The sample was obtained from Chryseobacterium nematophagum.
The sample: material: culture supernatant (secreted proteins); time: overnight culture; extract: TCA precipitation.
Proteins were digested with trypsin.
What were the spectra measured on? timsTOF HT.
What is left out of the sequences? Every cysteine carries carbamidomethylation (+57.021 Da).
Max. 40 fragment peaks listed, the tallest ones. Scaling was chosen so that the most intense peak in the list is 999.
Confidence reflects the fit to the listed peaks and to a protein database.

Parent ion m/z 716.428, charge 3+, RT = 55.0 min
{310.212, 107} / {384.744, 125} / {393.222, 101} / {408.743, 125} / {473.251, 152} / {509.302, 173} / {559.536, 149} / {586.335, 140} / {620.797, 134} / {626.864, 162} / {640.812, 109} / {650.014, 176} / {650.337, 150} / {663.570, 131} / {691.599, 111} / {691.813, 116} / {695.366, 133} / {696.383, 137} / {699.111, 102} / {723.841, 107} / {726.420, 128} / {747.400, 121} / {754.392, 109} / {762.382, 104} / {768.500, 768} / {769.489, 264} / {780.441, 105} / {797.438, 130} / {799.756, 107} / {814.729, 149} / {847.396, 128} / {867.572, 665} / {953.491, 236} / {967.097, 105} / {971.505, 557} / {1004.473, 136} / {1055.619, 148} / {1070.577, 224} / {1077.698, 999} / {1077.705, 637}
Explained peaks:
* 768.500 = y7
* 867.572 = y8 +V
* 1077.705 = y10 +PI
* 473.251 = b4
* 586.335 = b5 +I
* 797.438 = b8 +PGG
* 971.505 = b10 +SS
* 1070.577 = b11 +V
* 953.491 = b10-H2O
* 310.212 = internal VPI
Possible peptides:
1. LKACIPGGSSVPIVPANLLLK (0.90)
PTMs: only the fixed ones; Calculated monoisotopic mass: 2146.2548 Da; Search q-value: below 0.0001; Source protein: NADH-quinone oxidoreductase subunit F (nuoF, A0A3M7TES4); Protein positions: 279-299; Species: Chryseobacterium nematophagum; Observed mass: 2146.262 Da; Residues whose order the peaks leave open: L1-C4, P6-G8, P12-I13, P15-K21